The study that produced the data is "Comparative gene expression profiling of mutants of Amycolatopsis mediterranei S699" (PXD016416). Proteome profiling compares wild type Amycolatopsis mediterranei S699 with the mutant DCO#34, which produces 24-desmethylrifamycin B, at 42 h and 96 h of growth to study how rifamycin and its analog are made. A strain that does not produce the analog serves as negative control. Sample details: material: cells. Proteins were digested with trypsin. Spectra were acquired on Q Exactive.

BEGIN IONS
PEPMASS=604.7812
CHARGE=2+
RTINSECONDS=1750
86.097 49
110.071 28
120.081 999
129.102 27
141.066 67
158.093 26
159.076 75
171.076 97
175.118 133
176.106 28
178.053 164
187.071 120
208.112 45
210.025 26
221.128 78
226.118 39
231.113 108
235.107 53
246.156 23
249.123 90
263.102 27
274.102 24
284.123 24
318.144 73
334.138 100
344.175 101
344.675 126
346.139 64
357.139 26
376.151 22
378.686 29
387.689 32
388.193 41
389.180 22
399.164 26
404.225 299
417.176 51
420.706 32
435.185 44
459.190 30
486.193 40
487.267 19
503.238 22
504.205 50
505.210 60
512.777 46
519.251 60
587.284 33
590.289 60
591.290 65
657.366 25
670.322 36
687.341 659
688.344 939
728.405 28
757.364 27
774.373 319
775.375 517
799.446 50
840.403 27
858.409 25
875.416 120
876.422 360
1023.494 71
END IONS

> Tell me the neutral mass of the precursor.
From (m/z − 1.00728) × 2 we get 1207.548 Da.

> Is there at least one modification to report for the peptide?
No modifications to list.

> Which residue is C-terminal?
R, arginine.

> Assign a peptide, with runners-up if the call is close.
ADFTSPADGTAR
Confidence: 99%

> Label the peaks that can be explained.
175.118 y1; 246.156 y2; 404.225 y4; 519.251 y5; 590.289 y6; 687.341 y7; 344.175 y7^2; 774.373 y8; 387.689 y8^2; 875.416 y9; 187.071 b2; 334.138 b3; 435.185 b4; 158.093 y1-NH3; 378.686 y8-H2O^2; 503.238 y10-NH3^2; 417.176 b4-H2O; 504.205 b5-H2O; 159.076 a2; 221.128 internal-FT-CO; 231.113 internal-FT-H2O; 235.107 internal-DF-CO; 249.123 internal-FT; 263.102 internal-DF; 274.102 internal-DGT; 284.123 internal-PAD; 120.081 imm(F)